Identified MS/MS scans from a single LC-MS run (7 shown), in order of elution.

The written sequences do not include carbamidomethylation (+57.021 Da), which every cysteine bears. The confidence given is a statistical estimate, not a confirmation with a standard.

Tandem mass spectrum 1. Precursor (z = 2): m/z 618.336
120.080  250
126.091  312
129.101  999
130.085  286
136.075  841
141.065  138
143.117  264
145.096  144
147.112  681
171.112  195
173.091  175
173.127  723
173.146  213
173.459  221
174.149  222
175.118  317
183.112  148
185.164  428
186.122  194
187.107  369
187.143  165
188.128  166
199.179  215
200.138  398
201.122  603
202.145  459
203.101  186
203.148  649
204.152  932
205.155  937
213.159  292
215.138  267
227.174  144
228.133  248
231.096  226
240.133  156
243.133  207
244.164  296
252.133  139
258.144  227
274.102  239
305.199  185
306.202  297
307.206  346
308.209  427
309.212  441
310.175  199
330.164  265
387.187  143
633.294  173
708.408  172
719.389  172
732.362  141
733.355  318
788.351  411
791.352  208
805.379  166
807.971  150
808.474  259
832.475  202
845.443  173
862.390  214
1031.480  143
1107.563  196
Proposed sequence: KGDAVVELNYK [0.90]
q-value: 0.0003 | Order not fixed by the main ion series: D3-N9
What each peak is:
  129.101 y1-H2O
  136.075 Y immonium
  147.112 y1
  130.085 y1-NH3
  310.175 y2
  1107.563 y10
  186.122 b2

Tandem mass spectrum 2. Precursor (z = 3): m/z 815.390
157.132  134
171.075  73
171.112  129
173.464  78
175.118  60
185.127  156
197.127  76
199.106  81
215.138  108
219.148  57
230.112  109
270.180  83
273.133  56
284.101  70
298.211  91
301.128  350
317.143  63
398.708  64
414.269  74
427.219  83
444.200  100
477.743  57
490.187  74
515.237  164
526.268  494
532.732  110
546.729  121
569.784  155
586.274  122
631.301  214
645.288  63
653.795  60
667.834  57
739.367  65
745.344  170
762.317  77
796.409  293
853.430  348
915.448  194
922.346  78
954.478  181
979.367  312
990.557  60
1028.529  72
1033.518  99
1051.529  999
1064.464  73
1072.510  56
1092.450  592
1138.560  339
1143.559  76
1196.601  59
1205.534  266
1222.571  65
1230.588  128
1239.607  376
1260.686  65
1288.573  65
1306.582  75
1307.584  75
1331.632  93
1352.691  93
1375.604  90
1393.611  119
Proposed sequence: YHGEQFCGLLTSPTGPLAACHK [0.99]
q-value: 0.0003 | Order not fixed by the main ion series: Y1-H2, G3-Q5, P16-L17, C20-K22
What each peak is:
  1051.529 y10
  1092.450 b9
  526.268 y10²⁺
  1239.607 y12
  301.128 b2
  853.430 y8
  1138.560 y11
  979.367 b8
  796.409 y7
  1205.534 b10
  915.448 y17²⁺
  954.478 y9
  515.237 y4
  185.127 LA internal
  569.784 y11²⁺
  157.132 LA-CO internal
  171.112 GL internal
  586.274 y5
  546.729 b9²⁺
  1393.611 b12
  215.138 LT internal
  444.200 y3
  1033.518 y10-H2O
  1352.691 y13
  1375.604 b12-H2O
  427.219 y8²⁺
  199.106 PT internal
  922.346 b7
  762.317 b6
  197.127 LT-H2O internal
  1307.584 b11 13C
  1306.582 b11
  490.187 b8²⁺
  1288.573 b11-H2O
  1222.571 y12-NH3
  398.708 y7²⁺
  653.795 b11²⁺
  477.743 y9²⁺
  273.133 a2
  1072.510 y20²⁺

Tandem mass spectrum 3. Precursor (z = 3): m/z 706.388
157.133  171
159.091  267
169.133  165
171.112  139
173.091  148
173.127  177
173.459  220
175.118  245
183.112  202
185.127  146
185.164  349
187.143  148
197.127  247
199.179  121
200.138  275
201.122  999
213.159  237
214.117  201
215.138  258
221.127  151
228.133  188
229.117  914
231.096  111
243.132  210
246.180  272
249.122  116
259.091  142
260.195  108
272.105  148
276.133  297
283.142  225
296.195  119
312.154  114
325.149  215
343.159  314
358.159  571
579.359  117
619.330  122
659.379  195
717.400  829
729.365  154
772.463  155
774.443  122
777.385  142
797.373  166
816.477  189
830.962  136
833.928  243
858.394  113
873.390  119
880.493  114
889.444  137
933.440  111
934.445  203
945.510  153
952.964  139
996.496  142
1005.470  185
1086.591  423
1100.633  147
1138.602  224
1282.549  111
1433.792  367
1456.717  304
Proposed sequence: VEEVNLPVVGEHEVLVEVK [0.90]
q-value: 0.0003 | Order not fixed by the main ion series: V1-E2, N5-L6, P7-V9, G10-E17, V18-K19
What each peak is:
  201.122 a2
  229.117 b2
  717.400 y13²⁺
  358.159 b3
  1433.792 y13
  343.159 EVN internal
  246.180 y2
  1138.602 y10
  325.149 EVN-H2O internal
  830.962 y15²⁺
  296.195 PVV internal
  880.493 y16²⁺

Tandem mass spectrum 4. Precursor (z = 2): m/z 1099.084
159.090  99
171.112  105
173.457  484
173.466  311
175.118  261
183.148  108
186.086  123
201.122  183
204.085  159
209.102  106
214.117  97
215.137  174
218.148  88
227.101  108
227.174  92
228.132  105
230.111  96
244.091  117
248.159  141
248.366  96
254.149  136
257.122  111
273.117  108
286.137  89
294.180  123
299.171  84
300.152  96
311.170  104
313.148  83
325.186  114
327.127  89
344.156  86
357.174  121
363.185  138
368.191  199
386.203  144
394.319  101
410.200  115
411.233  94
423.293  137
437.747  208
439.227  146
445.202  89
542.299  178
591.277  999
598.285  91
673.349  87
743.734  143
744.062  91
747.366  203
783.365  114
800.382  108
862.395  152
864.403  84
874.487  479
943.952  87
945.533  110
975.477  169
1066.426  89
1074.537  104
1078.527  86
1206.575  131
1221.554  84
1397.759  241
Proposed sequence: GGASLAASNAPLIVIDGVPMDTK [0.99]
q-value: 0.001 | Order not fixed by the main ion series: G1-A3, A6-A10, P11-I13, G17-V18, P19-M20, T22-K23
What each peak is:
  591.277 y5
  1397.759 y13
  747.366 y7
  368.191 b5-H2O
  975.477 y9
  862.395 y8
  439.227 b6-H2O
  386.203 b5
  248.159 y2
  363.185 y3
  423.293 PLIV internal
  254.149 GVP internal
  186.086 b3
  783.365 b10-NH3
  273.117 b4
  800.382 b10
  1074.537 y10
  230.111 AAS internal
  286.137 IDG internal
  344.156 AASN internal

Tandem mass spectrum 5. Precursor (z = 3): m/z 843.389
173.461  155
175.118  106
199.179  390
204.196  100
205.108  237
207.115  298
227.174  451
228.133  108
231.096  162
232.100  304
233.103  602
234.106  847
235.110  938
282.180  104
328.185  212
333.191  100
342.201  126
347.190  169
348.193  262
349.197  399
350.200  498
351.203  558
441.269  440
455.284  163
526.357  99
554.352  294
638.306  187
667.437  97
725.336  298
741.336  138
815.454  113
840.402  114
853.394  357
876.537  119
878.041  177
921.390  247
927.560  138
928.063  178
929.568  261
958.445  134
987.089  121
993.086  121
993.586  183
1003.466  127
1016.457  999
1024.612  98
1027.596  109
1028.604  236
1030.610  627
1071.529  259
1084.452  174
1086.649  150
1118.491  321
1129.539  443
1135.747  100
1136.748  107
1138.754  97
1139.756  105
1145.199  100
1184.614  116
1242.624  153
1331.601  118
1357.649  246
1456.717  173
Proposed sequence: YPTETGSNAYLNVDYVMNYWK [0.90]
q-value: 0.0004 | Order not fixed by the main ion series: Y1-A9, N12-V13, M17-Y19, W20-K21
What each peak is:
  1118.491 y8
  921.390 b9
  1084.452 b10
  741.336 y5
  1003.466 y7
  1331.601 y10
  840.402 y6
  333.191 y2

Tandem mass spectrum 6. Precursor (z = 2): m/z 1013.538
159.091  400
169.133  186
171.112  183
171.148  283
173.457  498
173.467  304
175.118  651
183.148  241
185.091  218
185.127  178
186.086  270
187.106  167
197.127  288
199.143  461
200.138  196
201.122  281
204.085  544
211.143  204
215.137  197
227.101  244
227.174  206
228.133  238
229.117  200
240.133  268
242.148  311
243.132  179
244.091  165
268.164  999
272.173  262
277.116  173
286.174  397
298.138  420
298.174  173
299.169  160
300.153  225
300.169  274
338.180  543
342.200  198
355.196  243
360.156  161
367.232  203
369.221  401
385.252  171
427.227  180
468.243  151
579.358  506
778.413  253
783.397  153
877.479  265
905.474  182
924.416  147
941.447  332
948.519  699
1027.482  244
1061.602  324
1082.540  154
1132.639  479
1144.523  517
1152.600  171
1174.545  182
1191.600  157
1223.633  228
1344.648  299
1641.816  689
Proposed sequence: VVSVPSIGLFFLQDADYR [0.90]
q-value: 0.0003 | Order not fixed by the main ion series: P5-I7, G8-L9, F11-D16
What each peak is:
  268.164 b3-H2O
  1641.816 y14
  175.118 y1
  338.180 y2
  199.143 b2
  286.174 b3
  1344.648 y11
  171.148 a2
  1027.482 y8
  355.196 PSIG internal
  367.232 b4-H2O
  1174.545 y9
  298.174 PSI internal

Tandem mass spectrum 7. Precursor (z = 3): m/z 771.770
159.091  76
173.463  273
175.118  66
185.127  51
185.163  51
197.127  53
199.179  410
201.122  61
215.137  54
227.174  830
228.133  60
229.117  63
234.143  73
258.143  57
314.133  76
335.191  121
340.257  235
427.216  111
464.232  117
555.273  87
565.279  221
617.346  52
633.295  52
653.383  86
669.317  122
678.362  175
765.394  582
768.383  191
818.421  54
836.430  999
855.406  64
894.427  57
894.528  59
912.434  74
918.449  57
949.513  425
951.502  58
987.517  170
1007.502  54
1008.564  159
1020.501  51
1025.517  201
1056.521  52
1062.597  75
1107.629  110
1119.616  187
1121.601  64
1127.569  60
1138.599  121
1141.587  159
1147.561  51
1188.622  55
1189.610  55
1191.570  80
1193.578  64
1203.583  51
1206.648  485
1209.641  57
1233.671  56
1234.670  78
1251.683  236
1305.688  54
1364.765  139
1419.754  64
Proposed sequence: LIIPSEIQNVSGLIASLTETSK [0.99]
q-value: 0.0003 | Order not fixed by the main ion series: P4-E6, I7-Q8, S21-K22
What each peak is:
  836.430 y8
  227.174 b2
  765.394 y7
  1206.648 y12
  949.513 y9
  199.179 a2
  1251.683 b12
  340.257 b3
  565.279 y5
  1119.616 y11
  678.362 y6
  987.517 y19²⁺
  1008.564 b9
  1364.765 b13
  669.317 PSEIQN internal
  335.191 y3
  464.232 y4
  427.216 IPSE internal
  1107.629 b10
  555.273 PSEIQ internal
  653.383 b6
  1234.670 b12-NH3
  314.133 PSE internal
  1062.597 y10
  234.143 y2
  1419.754 y14
  201.122 SL internal
  894.528 b8
  258.143 SGL internal
  1233.671 b12-H2O
  818.421 y8-H2O
  215.137 LT internal
  197.127 LT-H2O internal
  185.127 IA internal

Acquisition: Cleaved with trypsin. MS/MS on Orbitrap Fusion, fragmentation by HCD.